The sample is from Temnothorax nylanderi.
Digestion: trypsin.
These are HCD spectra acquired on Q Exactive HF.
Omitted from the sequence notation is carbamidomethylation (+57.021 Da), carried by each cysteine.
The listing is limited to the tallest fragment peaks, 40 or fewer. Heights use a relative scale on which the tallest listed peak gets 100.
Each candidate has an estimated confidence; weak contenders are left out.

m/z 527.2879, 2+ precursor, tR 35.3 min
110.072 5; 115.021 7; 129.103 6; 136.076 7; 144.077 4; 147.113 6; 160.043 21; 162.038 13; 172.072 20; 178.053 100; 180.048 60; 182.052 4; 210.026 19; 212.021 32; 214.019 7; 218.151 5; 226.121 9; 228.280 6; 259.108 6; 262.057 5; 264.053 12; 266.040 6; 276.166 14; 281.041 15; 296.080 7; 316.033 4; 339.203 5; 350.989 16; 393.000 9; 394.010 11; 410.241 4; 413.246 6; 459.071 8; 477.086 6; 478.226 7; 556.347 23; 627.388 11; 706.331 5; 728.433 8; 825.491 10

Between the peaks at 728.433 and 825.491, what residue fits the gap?
The gap comes to 97.058. The residue that fits is proline (P), residue mass 97.053.

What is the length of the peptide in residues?
11 amino acid residues.

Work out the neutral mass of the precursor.
Taking the proton mass 1.00728 off the m/z and then multiplying by 2 gives 1052.561 Da.

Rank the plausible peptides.
NGGPTAPQIAK, probability 99%

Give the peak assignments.
y1-18 at 129.103 | a2 at 144.077 | y1 at 147.113 | b2 at 172.072 | y2 at 218.151 | y8^2+ at 413.246 | y5 at 556.347 | y6 at 627.388 | y7 at 728.433 | y8 at 825.491